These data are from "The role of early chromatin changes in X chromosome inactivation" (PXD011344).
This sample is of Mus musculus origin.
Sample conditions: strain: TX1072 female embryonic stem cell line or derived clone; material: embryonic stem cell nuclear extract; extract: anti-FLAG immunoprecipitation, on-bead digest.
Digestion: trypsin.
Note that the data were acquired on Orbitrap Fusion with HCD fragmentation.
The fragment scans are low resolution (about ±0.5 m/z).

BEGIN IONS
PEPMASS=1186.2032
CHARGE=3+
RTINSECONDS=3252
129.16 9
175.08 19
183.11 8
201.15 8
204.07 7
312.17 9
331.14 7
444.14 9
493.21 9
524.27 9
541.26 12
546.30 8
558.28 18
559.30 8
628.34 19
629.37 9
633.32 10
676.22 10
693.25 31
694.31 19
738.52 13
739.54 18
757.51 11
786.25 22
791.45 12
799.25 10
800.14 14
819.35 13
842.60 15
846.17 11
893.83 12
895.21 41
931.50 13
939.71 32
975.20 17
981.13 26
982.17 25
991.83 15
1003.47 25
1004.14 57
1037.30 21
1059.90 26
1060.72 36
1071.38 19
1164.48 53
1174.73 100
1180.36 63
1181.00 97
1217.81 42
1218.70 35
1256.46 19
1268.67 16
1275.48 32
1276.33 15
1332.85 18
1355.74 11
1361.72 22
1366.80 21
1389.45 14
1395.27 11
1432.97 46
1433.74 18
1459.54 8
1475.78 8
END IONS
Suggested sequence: LSENNC[Dioxidation]SLDDWEIGAGHLSSSAFNSEKNESKR
P(correct): 90%
Molecular formula: C146H226N44O58S
Mass error: +1.9 ppm
Explained intensity: 36%
Cleavages seen: 17 of 31
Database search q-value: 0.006
Observed mass: 3555.588 Da
Order taken from the database: L1-S2, E3-N4, W11-E12, G16-H17, L18-S19, S20-F23, N24-K27, N28-K31
Peaks accounted for: precursor-H2O+++ = 1180.36, y(26)++ = 1432.97, y(22)++ = 1217.81, y(23)++ = 1275.48, y(17)++ = 939.71, b(6) = 693.25, y(20)++ = 1059.90, y(19)++ = 1003.47, b(19)++ = 1037.30, y(1) = 175.08, y(24)++ = 1332.85, b(5) = 558.28, y(18)++ = 975.20, y(15)++ = 842.60, y(25)++ = 1389.45, b(5)-NH3 = 541.26, y(5) = 633.32, b(6)-NH3 = 676.22, b(3)-H2O = 312.17, b(4) = 444.14, b(2) = 201.15, b(5) isotope = 559.30, b(2)-H2O = 183.11, y(9)++ = 546.30